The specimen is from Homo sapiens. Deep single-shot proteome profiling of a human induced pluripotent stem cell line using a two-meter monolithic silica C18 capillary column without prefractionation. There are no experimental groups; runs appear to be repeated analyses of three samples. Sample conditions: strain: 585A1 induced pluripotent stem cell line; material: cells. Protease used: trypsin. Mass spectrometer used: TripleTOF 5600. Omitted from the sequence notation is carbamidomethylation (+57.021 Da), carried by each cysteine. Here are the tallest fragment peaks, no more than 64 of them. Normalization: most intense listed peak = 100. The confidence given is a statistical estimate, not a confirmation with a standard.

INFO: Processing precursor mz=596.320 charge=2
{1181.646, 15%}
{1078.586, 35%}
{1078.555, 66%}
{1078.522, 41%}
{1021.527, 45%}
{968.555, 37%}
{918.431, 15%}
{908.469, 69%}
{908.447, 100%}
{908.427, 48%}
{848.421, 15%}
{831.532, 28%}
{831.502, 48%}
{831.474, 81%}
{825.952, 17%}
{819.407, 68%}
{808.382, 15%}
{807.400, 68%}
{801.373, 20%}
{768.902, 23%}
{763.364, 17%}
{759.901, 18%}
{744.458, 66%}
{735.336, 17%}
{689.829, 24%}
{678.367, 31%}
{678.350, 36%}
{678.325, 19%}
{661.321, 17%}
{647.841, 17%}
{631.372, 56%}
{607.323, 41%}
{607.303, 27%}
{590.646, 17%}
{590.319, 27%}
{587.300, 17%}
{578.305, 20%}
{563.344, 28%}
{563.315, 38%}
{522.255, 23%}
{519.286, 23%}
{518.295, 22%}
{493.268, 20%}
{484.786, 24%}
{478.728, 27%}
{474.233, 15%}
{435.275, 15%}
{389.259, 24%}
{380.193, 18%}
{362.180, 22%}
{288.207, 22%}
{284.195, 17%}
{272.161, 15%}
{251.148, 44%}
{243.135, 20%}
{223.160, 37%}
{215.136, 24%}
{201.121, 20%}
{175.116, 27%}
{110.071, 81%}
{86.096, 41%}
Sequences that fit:
- LGLTEDQFIR [99%]
PTMs: none; Calculated mass: 1190.6295 Da; Bond coverage: 8 of 9; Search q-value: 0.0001; Protein: DNA polymerase delta catalytic subunit (POLD1, P28340); Neutral mass: 1190.625 Da; Order not shown by the fragments: D6-Q7
Peak identities:
86.096: L/I immonium
175.116: y1
272.161: int(GLT)
284.195: b3
288.207: y2
435.275: y3
661.321: y5-NH3
678.350: y5
807.400: y6
908.447: y7
1021.527: y8
1078.555: y9